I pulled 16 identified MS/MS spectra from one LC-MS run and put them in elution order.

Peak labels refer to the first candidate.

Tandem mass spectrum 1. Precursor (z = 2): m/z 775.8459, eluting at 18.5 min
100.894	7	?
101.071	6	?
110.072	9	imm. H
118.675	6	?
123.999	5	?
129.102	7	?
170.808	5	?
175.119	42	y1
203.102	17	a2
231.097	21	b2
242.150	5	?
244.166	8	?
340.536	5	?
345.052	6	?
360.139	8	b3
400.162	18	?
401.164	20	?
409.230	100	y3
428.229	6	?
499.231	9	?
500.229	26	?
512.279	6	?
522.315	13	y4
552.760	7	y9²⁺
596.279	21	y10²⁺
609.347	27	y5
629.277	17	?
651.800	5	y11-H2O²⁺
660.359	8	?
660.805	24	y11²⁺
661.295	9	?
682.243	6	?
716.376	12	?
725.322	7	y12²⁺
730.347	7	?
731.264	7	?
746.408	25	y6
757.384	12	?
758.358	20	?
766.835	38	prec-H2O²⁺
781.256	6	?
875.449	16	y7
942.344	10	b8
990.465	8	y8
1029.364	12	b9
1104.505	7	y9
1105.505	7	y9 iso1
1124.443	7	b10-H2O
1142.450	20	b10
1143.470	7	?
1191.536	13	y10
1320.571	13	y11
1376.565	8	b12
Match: TEESNDEHSLPHR (0.99)
PTMs: none
Theoretical neutral mass: 1549.6757 Da
Residues whose order the peaks leave open: P11-H12

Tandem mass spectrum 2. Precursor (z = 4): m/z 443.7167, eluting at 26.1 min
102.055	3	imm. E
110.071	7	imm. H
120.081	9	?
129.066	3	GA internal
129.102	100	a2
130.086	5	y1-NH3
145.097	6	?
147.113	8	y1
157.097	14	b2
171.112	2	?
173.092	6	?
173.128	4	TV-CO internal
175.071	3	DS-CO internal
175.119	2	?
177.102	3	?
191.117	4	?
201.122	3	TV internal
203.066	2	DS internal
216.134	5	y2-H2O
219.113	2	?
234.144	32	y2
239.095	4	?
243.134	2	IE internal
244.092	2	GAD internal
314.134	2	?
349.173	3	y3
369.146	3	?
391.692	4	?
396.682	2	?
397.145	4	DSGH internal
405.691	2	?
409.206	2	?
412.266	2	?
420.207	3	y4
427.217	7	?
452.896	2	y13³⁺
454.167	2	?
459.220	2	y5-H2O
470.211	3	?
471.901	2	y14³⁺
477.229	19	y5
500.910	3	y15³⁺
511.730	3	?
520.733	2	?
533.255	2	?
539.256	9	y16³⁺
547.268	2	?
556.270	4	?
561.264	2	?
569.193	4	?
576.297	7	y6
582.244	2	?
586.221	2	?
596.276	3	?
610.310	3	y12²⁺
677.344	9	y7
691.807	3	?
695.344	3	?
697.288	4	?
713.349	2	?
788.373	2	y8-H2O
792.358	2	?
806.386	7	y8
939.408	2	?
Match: GVDSGHGDKIETVGADSK (0.99)
PTMs: none
Theoretical neutral mass: 1770.8384 Da
Residues whose order the peaks leave open: G1-V2, G7-I10

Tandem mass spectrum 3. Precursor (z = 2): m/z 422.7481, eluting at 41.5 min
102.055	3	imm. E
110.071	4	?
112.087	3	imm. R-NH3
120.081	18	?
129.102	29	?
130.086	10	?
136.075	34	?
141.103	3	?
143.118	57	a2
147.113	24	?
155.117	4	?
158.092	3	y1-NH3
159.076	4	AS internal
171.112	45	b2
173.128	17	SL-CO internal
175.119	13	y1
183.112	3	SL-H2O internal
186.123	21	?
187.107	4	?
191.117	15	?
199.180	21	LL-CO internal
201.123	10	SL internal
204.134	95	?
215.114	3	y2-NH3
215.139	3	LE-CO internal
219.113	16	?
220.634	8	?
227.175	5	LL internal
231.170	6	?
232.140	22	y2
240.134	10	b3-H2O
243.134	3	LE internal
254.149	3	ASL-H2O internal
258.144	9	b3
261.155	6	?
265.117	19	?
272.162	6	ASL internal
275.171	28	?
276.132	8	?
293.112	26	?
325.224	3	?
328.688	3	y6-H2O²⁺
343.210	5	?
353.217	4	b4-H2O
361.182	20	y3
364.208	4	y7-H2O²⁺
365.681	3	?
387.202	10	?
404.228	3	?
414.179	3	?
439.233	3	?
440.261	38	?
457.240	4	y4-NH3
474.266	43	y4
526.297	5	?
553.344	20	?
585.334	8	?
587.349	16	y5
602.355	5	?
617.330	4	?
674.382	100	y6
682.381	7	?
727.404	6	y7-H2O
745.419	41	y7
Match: VASLLEGR (0.99)
PTMs: none
Theoretical neutral mass: 843.4814 Da
Residues whose order the peaks leave open: none

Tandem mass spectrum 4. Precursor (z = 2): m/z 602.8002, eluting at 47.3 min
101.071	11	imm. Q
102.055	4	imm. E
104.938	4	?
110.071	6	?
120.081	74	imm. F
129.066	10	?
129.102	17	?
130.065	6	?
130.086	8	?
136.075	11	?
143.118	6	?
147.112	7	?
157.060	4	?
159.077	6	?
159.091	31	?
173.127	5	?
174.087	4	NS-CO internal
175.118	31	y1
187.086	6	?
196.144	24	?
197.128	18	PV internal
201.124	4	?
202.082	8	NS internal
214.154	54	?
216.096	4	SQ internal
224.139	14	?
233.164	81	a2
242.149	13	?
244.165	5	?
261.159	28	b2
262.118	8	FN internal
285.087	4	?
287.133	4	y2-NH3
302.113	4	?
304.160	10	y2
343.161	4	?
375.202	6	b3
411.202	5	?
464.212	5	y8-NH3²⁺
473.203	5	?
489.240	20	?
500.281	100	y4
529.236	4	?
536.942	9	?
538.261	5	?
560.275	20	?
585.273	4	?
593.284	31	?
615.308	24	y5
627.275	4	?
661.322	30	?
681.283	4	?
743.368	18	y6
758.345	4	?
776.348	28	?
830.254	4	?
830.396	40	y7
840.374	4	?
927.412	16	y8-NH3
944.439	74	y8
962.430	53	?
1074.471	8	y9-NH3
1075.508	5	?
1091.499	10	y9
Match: LFNSQDPVER (0.99)
PTMs: none
Theoretical neutral mass: 1203.5884 Da
Residues whose order the peaks leave open: P7-V8

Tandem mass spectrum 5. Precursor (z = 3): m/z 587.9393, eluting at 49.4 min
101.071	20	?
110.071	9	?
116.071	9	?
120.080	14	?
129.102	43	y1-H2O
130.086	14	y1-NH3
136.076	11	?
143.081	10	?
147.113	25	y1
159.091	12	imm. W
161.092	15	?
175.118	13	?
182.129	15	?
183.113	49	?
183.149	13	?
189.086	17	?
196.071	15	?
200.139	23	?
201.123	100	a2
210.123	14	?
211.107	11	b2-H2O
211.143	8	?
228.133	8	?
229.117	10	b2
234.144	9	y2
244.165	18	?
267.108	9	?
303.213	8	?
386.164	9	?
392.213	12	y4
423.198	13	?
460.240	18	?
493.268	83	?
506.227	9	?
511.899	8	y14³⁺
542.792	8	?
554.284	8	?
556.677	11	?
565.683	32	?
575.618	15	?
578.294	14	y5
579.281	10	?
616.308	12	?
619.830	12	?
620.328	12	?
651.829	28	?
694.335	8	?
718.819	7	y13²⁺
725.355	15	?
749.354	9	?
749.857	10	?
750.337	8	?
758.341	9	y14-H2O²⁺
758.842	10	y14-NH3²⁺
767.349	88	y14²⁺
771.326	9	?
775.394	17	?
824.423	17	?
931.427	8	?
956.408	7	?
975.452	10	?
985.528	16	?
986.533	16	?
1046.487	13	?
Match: DLPSRADEDANWGTSK (0.90)
PTMs: none
Theoretical neutral mass: 1760.7966 Da
Residues whose order the peaks leave open: D1-L2, S4-N11, G13-T14

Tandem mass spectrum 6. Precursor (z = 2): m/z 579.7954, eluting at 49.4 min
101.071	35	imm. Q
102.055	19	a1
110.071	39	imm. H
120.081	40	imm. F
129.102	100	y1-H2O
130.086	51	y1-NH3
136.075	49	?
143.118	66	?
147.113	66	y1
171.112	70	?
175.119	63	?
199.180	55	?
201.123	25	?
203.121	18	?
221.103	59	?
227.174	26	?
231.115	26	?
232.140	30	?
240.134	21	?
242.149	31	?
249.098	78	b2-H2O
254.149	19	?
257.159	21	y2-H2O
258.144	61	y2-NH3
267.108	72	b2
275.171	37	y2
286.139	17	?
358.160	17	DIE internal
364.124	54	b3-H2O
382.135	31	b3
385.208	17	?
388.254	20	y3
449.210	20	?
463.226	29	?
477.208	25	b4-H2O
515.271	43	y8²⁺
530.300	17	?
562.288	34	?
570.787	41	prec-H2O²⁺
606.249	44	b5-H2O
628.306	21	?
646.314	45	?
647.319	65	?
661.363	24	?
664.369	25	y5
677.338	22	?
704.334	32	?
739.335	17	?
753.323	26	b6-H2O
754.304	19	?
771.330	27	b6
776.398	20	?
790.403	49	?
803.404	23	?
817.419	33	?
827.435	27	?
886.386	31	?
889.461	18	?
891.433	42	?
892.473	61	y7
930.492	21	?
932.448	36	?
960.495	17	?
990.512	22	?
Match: EHDIEFLQK (0.99)
PTMs: none
Theoretical neutral mass: 1157.5717 Da
Residues whose order the peaks leave open: E5-F6

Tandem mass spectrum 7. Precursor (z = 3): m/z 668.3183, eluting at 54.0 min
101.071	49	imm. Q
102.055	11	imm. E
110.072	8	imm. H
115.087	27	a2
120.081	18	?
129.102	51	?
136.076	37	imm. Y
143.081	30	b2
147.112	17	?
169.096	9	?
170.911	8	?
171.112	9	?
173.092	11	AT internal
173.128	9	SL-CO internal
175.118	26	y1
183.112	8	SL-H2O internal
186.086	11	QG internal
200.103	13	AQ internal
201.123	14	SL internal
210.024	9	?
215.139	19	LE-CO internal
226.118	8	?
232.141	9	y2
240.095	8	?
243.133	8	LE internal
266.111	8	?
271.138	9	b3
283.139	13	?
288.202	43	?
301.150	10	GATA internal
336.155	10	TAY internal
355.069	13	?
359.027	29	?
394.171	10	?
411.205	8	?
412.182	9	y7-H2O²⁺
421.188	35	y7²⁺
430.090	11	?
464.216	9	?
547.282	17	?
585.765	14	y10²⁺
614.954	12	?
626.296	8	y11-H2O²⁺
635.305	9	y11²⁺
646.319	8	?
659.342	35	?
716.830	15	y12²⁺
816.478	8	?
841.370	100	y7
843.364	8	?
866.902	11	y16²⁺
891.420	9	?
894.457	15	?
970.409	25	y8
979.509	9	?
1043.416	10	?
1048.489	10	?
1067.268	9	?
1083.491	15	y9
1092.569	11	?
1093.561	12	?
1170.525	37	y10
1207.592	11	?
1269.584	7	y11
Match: AAQGATAYVSLEPC(cam)NHTGR (0.99)
PTMs: carbamidomethylation on C14
Theoretical neutral mass: 2001.9327 Da
Residues whose order the peaks leave open: G4-A7, P13-T17

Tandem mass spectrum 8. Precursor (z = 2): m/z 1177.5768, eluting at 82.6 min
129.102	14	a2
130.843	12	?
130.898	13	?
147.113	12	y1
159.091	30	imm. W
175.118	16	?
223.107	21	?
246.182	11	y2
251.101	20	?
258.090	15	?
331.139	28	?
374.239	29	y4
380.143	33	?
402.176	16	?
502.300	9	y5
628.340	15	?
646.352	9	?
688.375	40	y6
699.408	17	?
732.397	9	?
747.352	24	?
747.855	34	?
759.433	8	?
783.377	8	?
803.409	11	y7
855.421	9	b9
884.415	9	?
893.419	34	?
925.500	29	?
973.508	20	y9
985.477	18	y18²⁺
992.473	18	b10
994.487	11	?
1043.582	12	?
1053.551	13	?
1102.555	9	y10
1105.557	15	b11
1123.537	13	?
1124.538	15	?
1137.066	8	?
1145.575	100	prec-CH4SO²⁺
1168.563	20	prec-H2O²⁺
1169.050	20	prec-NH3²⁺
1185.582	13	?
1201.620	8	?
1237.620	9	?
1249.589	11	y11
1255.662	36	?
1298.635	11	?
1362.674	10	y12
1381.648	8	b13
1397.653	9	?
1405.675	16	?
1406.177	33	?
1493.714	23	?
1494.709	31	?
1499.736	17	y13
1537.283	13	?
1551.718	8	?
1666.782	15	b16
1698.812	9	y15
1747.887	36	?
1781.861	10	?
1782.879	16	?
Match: VGLDAAEAQHLM(ox)EGLDWQGAVK (0.99)
PTMs: oxidation on M12
Theoretical neutral mass: 2353.1372 Da
Residues whose order the peaks leave open: V1-D4, A5-E7, A8-Q9, G14-L15, G19-A20

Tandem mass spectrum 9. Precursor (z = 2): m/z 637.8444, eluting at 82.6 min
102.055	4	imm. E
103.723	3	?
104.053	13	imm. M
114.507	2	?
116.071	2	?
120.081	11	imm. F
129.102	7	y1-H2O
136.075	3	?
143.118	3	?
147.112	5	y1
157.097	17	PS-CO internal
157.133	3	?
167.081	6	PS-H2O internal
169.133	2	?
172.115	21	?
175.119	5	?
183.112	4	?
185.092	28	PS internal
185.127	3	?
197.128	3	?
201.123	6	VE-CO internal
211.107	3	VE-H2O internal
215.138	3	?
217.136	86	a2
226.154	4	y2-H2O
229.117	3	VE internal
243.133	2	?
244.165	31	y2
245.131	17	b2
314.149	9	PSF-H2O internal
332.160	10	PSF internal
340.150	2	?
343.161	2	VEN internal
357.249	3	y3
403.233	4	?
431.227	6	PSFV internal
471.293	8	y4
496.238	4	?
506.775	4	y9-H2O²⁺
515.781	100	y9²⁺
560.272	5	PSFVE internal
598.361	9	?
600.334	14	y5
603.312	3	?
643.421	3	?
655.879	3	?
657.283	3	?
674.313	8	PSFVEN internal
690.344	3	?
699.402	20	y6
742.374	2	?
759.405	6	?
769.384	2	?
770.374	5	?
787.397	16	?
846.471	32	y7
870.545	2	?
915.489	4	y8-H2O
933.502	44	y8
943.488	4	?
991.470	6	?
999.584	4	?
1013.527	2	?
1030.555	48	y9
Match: MLPSFVENLPK (0.99)
PTMs: none
Theoretical neutral mass: 1273.6740 Da
Residues whose order the peaks leave open: M1-L2

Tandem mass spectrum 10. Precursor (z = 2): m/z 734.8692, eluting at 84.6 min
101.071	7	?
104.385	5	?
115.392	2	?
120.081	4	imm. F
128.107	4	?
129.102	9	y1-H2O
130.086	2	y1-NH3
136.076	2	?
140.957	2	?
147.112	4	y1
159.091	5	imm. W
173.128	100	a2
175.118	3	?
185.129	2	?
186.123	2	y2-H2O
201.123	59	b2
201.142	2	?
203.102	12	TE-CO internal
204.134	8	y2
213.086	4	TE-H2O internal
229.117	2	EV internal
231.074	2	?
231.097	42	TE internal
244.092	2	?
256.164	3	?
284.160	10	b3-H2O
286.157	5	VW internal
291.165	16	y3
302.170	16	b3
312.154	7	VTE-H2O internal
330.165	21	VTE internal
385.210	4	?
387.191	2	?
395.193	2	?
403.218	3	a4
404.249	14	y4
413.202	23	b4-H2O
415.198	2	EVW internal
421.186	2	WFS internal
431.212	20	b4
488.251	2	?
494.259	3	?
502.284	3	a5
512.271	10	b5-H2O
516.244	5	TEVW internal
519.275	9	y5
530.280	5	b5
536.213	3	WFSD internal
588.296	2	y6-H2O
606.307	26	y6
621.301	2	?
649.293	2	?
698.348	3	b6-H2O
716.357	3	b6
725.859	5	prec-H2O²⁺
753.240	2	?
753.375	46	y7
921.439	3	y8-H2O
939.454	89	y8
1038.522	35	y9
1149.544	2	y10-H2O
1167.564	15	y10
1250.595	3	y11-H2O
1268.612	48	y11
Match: TVTEVWFSDLSGK (0.99)
PTMs: none
Theoretical neutral mass: 1467.7246 Da
Residues whose order the peaks leave open: T1-V2

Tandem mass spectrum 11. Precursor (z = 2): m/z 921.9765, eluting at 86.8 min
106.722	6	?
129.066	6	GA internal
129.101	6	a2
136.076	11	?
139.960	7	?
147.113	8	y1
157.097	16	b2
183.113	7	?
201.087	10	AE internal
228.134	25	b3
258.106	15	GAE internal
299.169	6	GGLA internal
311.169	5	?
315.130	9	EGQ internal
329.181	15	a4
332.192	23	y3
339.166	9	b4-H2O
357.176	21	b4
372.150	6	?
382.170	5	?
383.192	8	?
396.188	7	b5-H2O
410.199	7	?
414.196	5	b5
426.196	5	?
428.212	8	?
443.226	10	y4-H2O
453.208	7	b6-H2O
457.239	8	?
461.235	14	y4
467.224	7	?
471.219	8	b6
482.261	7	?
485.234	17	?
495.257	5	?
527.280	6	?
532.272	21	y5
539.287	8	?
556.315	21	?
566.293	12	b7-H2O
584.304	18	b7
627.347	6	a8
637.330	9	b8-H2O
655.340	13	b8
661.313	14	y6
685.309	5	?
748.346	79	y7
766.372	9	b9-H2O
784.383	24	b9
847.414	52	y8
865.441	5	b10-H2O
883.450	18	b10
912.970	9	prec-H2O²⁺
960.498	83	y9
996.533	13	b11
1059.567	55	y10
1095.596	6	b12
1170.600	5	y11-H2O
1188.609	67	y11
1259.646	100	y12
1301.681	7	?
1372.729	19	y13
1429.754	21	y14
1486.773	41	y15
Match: VGAEGGLAEVLVSEAEGQK (0.99)
PTMs: none
Theoretical neutral mass: 1841.9371 Da
Residues whose order the peaks leave open: V1-G2, G17-Q18

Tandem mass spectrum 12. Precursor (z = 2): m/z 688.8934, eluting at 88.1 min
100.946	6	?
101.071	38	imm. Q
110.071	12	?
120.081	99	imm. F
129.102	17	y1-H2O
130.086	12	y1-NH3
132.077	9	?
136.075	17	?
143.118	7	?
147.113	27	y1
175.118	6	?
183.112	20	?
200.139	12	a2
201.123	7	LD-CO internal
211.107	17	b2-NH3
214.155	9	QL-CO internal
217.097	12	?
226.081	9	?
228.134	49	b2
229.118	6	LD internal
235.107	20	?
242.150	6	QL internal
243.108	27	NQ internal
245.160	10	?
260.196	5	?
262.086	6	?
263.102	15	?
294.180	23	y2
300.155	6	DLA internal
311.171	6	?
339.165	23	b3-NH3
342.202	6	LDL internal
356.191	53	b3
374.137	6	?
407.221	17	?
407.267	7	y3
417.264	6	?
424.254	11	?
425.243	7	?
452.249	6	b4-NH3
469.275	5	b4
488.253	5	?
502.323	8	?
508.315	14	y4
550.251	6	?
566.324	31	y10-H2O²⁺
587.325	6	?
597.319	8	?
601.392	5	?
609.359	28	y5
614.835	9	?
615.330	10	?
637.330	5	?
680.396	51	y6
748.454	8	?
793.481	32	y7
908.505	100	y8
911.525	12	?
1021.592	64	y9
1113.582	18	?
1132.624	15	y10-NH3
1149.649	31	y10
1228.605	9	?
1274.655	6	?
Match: LNQLDLATTLFK (0.99)
PTMs: none
Theoretical neutral mass: 1375.7711 Da
Residues whose order the peaks leave open: L1-N2
Further peaks fit a co-eluting peptide: FDNSYFVELIK/2 at m/z 687.85, with 260.196 is y2 | 263.102 is b2 | 502.323 is y4 | 601.392 is y5 | 748.454 is y6 | 911.525 is y7

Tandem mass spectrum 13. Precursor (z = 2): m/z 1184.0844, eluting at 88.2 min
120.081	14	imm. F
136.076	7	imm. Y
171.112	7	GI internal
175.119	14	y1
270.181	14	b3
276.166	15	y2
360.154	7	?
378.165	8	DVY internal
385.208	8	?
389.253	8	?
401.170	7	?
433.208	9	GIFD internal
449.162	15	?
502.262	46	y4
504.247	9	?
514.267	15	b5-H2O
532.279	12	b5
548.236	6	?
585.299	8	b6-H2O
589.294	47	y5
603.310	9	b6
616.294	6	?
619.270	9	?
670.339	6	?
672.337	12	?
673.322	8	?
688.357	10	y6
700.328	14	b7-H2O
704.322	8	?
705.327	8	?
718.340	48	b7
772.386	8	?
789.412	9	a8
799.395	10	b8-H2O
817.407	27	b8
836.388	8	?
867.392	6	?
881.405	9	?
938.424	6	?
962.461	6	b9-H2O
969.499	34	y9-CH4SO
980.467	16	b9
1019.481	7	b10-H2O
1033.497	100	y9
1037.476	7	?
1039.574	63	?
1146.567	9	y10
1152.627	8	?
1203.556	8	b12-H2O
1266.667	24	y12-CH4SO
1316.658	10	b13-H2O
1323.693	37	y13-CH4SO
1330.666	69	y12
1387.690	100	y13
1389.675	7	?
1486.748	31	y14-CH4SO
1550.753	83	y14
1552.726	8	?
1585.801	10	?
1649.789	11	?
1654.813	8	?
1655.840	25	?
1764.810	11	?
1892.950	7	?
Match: VGIFDADVYGPSLPTM(ox)VSPETR (0.98)
PTMs: oxidation on M16
Theoretical neutral mass: 2366.1464 Da
Residues whose order the peaks leave open: V1-I3, F4-D5, P11-S12, P14-M16, P19-E20

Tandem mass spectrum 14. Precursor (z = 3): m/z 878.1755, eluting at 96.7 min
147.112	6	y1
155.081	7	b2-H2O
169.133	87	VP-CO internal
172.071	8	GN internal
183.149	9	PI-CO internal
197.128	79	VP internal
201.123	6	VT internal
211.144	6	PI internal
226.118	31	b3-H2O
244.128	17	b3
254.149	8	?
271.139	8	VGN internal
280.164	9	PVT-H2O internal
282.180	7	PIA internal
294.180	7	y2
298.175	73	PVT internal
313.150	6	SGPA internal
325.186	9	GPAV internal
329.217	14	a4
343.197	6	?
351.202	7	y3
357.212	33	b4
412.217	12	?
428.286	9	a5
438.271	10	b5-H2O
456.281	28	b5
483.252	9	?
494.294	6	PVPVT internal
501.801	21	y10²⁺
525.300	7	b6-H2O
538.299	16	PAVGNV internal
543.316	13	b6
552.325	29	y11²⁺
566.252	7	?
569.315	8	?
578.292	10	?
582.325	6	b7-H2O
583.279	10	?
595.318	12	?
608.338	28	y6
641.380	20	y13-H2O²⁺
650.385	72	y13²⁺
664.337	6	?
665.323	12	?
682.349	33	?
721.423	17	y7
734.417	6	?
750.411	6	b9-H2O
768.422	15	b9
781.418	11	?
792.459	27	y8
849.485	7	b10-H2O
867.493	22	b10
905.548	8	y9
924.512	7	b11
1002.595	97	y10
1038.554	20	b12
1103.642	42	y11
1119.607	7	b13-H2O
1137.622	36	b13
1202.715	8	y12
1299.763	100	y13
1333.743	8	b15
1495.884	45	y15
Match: ATALVSGPAVGNVPVPVTPIAIGSLGFK (0.99)
PTMs: none
Theoretical neutral mass: 2631.5000 Da
Residues whose order the peaks leave open: A1-A3, G7-A9, P14-V15, G23-L25

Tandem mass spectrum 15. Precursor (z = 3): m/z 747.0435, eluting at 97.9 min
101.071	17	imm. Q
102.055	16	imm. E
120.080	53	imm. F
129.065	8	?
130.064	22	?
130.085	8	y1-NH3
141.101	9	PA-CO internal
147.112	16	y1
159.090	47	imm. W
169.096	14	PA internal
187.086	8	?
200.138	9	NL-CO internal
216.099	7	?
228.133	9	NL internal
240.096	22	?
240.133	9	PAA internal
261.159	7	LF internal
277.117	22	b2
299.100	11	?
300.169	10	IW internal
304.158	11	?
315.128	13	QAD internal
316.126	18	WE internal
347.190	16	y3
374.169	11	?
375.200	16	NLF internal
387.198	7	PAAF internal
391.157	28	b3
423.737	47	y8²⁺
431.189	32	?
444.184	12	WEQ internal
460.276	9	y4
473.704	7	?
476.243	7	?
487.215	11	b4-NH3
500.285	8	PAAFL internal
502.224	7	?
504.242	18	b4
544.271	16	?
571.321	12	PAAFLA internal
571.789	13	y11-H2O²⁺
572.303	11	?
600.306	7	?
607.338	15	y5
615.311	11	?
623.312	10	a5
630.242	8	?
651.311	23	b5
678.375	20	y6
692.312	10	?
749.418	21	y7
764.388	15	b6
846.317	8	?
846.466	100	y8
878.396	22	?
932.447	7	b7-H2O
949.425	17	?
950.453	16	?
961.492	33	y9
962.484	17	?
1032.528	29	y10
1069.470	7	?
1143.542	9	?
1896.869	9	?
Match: FENLFIWEQADPAAFLAEK (0.99)
PTMs: none
Theoretical neutral mass: 2238.0997 Da
Residues whose order the peaks leave open: F1-E2, W7-Q9, A17-E18

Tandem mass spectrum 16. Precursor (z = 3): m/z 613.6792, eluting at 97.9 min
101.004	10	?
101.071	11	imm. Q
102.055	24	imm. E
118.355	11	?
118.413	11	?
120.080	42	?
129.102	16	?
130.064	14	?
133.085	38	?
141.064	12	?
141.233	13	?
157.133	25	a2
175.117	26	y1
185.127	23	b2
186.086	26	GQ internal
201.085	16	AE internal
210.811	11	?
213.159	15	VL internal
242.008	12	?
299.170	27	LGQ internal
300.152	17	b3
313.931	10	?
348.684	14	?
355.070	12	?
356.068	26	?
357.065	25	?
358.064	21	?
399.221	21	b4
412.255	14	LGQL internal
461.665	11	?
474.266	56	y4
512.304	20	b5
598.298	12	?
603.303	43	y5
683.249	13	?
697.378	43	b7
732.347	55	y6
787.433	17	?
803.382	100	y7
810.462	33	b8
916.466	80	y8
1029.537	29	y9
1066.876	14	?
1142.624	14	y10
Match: IADVLGQLLLAEEGLER (0.99)
PTMs: none
Theoretical neutral mass: 1838.0149 Da
Residues whose order the peaks leave open: I1-A2, G6-Q7, G14-E16

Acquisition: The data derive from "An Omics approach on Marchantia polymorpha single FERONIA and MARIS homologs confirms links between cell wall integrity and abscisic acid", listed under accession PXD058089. Material from Marchantia polymorpha was analysed. The sample: run type: fraction series; material: thallus with rhizoids; pooled conditions: Tak-1, Tak-2, Mpfer-1, Mpmri-1; extract: strong cation exchange fractionation; fraction: SCX fraction 7. The enzyme used for digestion was trypsin. The mass spectrometer used was Q Exactive Plus, with HCD as the fragmentation method.